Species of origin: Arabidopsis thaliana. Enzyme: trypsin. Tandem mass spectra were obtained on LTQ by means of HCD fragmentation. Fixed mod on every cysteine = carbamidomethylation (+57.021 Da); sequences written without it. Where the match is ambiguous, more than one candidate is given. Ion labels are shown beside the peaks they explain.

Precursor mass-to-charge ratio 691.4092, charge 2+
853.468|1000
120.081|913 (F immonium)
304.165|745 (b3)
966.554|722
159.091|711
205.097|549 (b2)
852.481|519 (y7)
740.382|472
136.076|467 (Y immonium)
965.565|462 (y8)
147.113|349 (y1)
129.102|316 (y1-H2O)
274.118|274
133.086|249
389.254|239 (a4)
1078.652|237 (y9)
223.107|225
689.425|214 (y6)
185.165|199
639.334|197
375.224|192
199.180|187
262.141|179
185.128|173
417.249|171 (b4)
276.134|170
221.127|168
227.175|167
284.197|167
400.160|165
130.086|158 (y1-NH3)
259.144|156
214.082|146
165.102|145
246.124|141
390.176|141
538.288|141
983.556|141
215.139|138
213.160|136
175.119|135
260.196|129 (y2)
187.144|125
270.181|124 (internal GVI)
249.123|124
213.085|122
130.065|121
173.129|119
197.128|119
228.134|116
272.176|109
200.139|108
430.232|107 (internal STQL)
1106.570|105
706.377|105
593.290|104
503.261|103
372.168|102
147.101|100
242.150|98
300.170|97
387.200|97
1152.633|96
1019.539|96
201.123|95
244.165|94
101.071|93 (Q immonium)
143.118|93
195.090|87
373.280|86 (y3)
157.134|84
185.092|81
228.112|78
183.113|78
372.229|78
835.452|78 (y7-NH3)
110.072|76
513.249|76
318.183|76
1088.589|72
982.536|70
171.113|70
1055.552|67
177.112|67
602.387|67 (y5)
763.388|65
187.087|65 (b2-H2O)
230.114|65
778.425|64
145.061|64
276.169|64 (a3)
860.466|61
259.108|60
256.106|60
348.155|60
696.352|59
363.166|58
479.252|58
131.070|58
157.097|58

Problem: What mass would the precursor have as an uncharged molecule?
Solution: The calculation (m/z − 1.00728) × 2 returns 1380.804 Da.

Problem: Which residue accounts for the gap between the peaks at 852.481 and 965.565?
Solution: Measured gap 113.084 versus residue mass 113.084: a match to leucine or isoleucine (L/I).

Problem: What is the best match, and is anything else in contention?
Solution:
* FGVILYSTQLIK: high
Another precursor seems to contribute: GSSWLLTTYLDK (2+), giving b2 at 145.061, y2 at 262.141, y3 at 375.224, y4 at 538.288, y5 at 639.334, y6 at 740.382, y7 at 853.468, y8 at 966.554, y9 at 1152.633